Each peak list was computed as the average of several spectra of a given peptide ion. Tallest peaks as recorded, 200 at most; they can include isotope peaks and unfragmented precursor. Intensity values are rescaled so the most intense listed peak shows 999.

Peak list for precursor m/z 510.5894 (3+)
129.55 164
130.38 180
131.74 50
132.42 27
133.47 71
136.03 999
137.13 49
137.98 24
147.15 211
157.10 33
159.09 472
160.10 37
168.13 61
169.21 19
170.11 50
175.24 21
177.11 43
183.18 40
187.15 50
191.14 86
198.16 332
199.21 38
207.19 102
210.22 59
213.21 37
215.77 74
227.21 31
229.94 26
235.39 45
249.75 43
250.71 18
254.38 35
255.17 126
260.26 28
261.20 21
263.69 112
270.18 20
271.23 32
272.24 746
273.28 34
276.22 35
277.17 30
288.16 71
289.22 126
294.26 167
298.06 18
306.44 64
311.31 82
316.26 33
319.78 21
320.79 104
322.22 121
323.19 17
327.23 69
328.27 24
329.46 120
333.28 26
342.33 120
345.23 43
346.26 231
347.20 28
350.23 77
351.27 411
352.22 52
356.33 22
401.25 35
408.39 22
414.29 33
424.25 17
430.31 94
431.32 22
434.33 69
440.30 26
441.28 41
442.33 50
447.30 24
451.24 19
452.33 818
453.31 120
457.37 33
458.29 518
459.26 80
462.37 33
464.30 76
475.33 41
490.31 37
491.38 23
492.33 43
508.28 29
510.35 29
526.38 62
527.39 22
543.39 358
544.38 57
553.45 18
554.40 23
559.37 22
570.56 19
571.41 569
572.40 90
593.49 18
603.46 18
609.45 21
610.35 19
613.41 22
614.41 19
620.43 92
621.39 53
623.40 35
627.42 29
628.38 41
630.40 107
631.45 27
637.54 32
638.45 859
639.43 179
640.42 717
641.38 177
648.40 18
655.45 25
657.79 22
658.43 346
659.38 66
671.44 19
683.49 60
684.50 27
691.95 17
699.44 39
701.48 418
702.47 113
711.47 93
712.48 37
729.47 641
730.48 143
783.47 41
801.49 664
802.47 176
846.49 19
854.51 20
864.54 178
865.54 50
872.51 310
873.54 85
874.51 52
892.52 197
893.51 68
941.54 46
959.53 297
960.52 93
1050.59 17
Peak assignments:
mz,ion
147.15,y1 +K
294.26,y2 +F
351.27,y3 +G
452.33,y4 +T
638.45,y5 +W
801.49,y6 +Y
872.51,y7 +A
959.53,y8 +S
272.24,b2 +RD
458.29,b3 +W
571.41,b4 +L
658.43,b5 +S
729.47,b6 +A
892.52,b7 +Y
434.33,y4-H2O
620.43,y5-H2O
255.17,b2-NH3
440.30,b3-H2O
441.28,b3-NH3
640.42,b5-H2O
711.47,b6-H2O
430.31,a3
543.39,a4
136.03,imm Y
159.09,imm W
352.22,y3 iso1
453.31,y4 iso1
459.26,b3 iso1
572.40,b4 iso1
639.43,y5 iso1
659.38,b5 iso1
712.48,b6-H2O iso1
730.48,b6 iso1
802.47,y6 iso1
873.54,y7 iso1
893.51,b7 iso1
960.52,y8 iso1
Putative peptide: RDWLSAYWTGFK
How sure: 0.99
Modified residues: none
Elemental formula: C74H100N18O18
Calculated monoisotopic mass: 1528.7463 Da
Cleavages seen: 10 of 11

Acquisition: Biological source: Zea mays. Fragmentation method: HCD. Fragment masses are of low resolution, good to about 0.5 m/z.